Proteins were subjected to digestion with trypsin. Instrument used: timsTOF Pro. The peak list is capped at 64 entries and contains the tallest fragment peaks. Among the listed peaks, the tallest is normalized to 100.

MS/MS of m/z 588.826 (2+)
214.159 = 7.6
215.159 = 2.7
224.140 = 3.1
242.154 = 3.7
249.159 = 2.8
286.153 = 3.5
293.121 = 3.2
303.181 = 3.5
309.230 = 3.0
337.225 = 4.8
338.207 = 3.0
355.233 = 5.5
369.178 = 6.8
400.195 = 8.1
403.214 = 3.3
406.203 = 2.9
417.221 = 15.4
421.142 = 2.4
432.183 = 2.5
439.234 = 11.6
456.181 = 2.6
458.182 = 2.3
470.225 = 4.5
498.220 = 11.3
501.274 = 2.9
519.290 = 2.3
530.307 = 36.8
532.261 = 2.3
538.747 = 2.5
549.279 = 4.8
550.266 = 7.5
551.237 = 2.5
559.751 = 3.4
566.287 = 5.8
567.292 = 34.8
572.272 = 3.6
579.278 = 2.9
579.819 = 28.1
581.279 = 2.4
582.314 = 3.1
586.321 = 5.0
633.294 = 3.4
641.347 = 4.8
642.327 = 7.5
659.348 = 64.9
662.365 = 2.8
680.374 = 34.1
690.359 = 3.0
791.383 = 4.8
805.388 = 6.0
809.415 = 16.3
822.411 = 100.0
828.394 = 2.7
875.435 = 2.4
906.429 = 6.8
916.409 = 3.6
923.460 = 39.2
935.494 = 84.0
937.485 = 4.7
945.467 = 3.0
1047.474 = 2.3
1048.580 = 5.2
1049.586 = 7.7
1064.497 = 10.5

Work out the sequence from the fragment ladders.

Precursor m/z 588.826, charge 2+, neutral mass 1175.637 Da.

The y series is read from the C-terminus and starts from water plus a proton (19.018):
y2 303.181: +284.163 = a mass that would fit Q + R
y3 417.221: +114.040 = N
y4 530.307: +113.086 = L/I
y5 659.348: +129.041 = E
y6 822.411: +163.063 = Y
y7 935.494: +113.083 = L/I
y8 1048.580: +113.086 = L/I
From the last y ion to the intact peptide (MH+): 128.06 = Q

Beginning at a proton (1.007), read the b ions from the N-terminus:
b2 242.154: +241.147 = a mass that would fit L/I + Q
b3 355.233: +113.079 = L/I

That gives QLLYELN<284.163>; these steps do not settle the rest. Read L as L or I.

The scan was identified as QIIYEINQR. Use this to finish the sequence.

QR weighs 284.160, for the gap of 284.163.
Its calculated mass is 1175.630 Da, and the precursor gives 1175.637.

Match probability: 99%
Peak assignments: 214.159 a2; 224.140 b2-H2O; 242.154 b2; 286.153 y2-NH3; 303.181 y2; 337.225 b3-H2O; 338.207 b3-NH3; 355.233 b3; 400.195 y3-NH3; 417.221 y3; 501.274 b4-NH3; 530.307 y4; 579.819 precursor-H2O++; 642.327 y5-NH3; 659.348 y5; 805.388 y6-NH3; 822.411 y6; 935.494 y7; 1048.580 y8